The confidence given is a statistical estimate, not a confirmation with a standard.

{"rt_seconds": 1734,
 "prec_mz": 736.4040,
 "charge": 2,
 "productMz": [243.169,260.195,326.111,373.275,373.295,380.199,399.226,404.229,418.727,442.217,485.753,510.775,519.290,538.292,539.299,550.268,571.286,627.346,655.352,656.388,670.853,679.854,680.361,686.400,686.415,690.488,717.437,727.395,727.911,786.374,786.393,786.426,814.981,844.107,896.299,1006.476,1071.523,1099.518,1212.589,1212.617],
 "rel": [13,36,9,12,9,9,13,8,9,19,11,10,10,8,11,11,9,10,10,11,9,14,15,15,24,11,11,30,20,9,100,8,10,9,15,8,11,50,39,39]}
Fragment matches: 260.20 [y2]; 373.28 [y3]; 686.42 [y6]; 655.35 [b7]; 786.39 [b8]; 1099.52 [b11]; 550.27 [b11 2+]; 1212.62 [b12]; 670.85 [b13 2+]; 243.17 [y2-NH3]; 1071.52 [a11]; 727.40 [precursor-H2O 2+]
Top candidate: AGLRGEAMPSELKL
Probability correct: 90%
Mods: none; Elemental formula: C63H110N18O20S; Monoisotopic mass: 1470.7864 Da; Precursor mass error: +4.8 ppm; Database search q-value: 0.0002; From protein: Glyoxylate reductase/hydroxypyruvate reductase (Grhpr, Q91Z53); Location: 315-328; Protein's organism: Mus musculus; Neutral mass: 1470.793 Da; Order taken from the database: A1-A7, P9-E11

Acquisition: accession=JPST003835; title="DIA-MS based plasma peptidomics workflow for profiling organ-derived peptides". The sample was prepared from Mus musculus. Sample details: material: liver; extract: endogenous peptide extract. These are peptides measured without any protease digest. Instrument | timsTOF HT.